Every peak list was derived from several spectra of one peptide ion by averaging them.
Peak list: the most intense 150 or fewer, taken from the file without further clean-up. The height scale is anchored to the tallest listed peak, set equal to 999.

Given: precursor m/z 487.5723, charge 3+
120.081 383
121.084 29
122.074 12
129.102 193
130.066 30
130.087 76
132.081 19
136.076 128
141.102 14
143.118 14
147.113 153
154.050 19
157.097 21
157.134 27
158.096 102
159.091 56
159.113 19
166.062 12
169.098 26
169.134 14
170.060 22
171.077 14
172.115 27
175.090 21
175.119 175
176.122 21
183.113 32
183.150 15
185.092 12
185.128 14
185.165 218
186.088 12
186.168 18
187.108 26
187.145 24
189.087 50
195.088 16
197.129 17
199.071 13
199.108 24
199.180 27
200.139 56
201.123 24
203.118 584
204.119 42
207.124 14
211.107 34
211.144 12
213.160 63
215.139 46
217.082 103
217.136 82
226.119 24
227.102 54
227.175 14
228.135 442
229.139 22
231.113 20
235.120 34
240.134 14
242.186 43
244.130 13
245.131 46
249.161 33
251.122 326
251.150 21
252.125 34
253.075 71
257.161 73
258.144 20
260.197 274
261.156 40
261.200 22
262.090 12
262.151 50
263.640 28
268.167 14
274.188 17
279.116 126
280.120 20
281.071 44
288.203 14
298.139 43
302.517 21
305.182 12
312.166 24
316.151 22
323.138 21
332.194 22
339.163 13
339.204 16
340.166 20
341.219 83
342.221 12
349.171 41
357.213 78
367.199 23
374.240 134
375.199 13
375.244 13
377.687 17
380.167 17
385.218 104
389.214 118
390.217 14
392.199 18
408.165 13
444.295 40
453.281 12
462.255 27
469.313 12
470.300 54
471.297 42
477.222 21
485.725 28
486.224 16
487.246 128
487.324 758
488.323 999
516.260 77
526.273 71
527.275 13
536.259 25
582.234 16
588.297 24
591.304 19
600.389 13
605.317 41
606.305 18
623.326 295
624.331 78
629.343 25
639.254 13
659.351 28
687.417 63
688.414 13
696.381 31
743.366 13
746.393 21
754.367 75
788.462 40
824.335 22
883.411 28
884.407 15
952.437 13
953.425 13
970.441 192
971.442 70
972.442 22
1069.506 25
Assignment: FMLVSEMPHGGQK 99%
Monoisotopic mass: 1459.6952 Da; Bond coverage: 10 of 12; Order not fixed by the main ion series: F1-M2, G11-Q12
Assigned peaks: 120.081 Imm-F, 121.084 Imm-F M+1, 129.102 y1-H2O, 130.087 y1-NH3, 147.113 y1, 251.122 a2, 252.125 a2 M+1, 257.161 y2-H2O, 258.144 y2-NH3, 263.640 y5(2+), 279.116 b2, 280.120 b2 M+1, 298.139 int VSE-H2O, 312.166 y6(2+), 316.151 int VSE, 332.194 y3, 377.687 y7(2+), 380.167 int HGGQ, 389.214 y4, 390.217 y4 M+1, 392.199 b3, 477.222 int PHGGQ, 485.725 y9(2+), 486.224 y9(2+) M+1, 526.273 y5, 527.275 y5 M+1, 606.305 y6-NH3, 623.326 y6, 624.331 y6 M+1, 754.367 y7, 883.411 y8, 884.407 y8 M+1, 952.437 y9-H2O, 953.425 y9-H2O M+1, 970.441 y9, 971.442 y9 M+1, 972.442 y9 M+2, 1069.506 y10

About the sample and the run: Taxonomy: Escherichia coli. Fragmentation was done with HCD.